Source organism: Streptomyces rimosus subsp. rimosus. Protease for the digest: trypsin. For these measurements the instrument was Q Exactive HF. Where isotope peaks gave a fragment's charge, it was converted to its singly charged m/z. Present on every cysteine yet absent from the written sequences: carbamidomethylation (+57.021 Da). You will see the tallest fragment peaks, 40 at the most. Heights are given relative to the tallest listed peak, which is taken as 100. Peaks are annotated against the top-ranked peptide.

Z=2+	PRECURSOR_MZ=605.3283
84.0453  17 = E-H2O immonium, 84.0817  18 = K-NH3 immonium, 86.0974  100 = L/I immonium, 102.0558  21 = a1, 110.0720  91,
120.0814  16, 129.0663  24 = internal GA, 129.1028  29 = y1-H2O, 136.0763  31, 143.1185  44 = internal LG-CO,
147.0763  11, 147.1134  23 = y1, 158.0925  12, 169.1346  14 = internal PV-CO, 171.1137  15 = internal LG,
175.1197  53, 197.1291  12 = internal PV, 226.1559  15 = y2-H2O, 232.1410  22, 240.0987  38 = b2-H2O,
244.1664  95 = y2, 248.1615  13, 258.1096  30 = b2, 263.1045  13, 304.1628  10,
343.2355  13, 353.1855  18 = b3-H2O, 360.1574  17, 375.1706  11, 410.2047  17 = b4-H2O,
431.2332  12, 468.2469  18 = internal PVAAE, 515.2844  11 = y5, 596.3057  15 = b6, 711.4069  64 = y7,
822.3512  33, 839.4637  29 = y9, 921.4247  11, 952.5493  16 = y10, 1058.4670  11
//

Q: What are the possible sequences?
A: EQLGAPVAAEPK
Chance of being right: 99%
Alternatives: none

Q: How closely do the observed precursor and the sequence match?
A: Since the calculated m/z is 605.3273, the error works out to +1.6 ppm.